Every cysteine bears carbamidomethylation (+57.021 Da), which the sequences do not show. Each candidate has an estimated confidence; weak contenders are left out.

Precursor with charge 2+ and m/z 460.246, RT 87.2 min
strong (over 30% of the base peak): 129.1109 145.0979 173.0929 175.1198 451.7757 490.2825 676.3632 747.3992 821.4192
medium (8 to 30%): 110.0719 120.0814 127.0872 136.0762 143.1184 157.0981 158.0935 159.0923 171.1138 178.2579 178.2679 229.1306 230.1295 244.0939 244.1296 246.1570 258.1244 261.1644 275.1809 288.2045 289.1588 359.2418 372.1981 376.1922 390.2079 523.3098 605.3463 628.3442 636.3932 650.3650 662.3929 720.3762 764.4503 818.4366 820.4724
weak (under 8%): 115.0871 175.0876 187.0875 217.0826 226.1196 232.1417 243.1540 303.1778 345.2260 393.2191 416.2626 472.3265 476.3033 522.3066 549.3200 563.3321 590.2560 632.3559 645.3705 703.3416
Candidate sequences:
  TAAWMIAR | almost certain
Modified residues: none; Elemental formula: C41H66N12O10S; Matched intensity: 45%; Bonds covered: 7 of 7; Protein match: Probable transcriptional regulator protein, LacI family (RHE_PE00447, Q2JZY4)
Assignments: 747.3992 y6 | 175.1198 y1 | 145.0979 a2 | 490.2825 y4 | 676.3632 y5 | 173.0929 b2 | 246.1570 y2 | 159.0923 immonium W | 359.2418 y3 | 258.1244 internal-AW | 244.1296 b3 | 158.0935 y1-NH3 | 818.4366 y7 | 230.1295 internal-AW-CO | 229.1306 y2-NH3 | 226.1196 b3-H2O

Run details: Species sampled: Rhizobium etli CFN 42. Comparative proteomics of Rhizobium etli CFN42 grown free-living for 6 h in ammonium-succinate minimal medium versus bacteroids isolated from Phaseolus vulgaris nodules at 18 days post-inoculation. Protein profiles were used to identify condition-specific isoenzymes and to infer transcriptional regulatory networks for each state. Cleavage enzyme: trypsin. Fragmentation: HCD; instrument: LTQ.